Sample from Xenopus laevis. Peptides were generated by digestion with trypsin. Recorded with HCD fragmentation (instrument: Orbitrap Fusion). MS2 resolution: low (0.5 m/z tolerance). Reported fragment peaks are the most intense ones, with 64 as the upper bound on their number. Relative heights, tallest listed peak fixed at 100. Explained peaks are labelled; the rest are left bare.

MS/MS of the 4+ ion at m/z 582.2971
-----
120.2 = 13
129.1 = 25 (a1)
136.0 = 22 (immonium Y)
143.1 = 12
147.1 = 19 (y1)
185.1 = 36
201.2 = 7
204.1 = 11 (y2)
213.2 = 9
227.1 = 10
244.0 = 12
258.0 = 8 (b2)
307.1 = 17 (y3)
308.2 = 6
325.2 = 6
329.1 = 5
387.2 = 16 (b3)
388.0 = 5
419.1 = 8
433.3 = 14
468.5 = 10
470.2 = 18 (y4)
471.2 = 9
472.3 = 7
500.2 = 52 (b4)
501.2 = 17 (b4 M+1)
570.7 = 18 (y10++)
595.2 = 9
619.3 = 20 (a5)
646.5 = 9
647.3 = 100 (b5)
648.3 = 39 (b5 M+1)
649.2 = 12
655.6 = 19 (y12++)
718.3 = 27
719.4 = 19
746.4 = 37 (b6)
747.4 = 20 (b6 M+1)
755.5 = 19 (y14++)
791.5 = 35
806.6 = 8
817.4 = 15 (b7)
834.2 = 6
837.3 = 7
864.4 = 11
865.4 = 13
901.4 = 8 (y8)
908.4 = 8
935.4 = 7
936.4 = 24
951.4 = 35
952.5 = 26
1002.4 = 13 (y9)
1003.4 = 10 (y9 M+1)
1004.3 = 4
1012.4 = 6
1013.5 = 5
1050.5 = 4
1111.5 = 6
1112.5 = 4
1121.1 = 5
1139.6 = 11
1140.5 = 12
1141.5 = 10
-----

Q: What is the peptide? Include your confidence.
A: RTELFVAAEGIHTGQFVYCGK - 0.99

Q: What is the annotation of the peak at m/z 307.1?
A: m/z 307.1: y3, the last 3 residues (CGK), charge 1+.

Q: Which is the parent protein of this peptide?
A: Large ribosomal subunit protein uL2 (rpl8, P41116), residues 72 to 92 (other genes whose proteins hold it: 1).

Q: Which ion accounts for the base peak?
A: At m/z 647.3 the ion is b5, which denotes the first 5 residues (RTELF), charge 1+.